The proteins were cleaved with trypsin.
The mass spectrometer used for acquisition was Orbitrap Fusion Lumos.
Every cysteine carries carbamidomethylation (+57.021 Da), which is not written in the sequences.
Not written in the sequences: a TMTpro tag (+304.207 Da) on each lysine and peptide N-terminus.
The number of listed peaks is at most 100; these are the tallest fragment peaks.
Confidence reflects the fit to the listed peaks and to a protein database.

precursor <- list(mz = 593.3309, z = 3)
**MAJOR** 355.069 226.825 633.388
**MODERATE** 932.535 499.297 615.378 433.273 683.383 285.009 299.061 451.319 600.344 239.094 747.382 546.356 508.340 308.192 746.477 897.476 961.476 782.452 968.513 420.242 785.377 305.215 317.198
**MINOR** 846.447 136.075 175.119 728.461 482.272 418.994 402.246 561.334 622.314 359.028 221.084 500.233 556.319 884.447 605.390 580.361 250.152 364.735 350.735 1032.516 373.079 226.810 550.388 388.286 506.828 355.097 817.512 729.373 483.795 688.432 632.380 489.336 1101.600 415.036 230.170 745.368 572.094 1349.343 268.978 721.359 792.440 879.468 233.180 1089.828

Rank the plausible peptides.
QLSIADVM[+15.9949]TPGGIR
Probability: 99%

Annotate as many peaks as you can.
y1 175.12; y5++ 250.15; tag ion 305.22; y4 402.25; b1 433.27; y5-NH3 482.27; y5 499.30; b2 546.36; y6 600.34; a3 605.39; b3-H2O 615.38; b3 633.39; y7-CH4SO 683.38; b4-H2O 728.46; y7-H2O 729.37; b4 746.48; y7 747.38; y8-CH4SO 782.45; b5 817.51; y8 846.45; y9-CH4SO 897.48; b6 932.54; y9 961.48; y10-CH4SO 968.51; y10 1032.52

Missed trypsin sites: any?
No site was missed.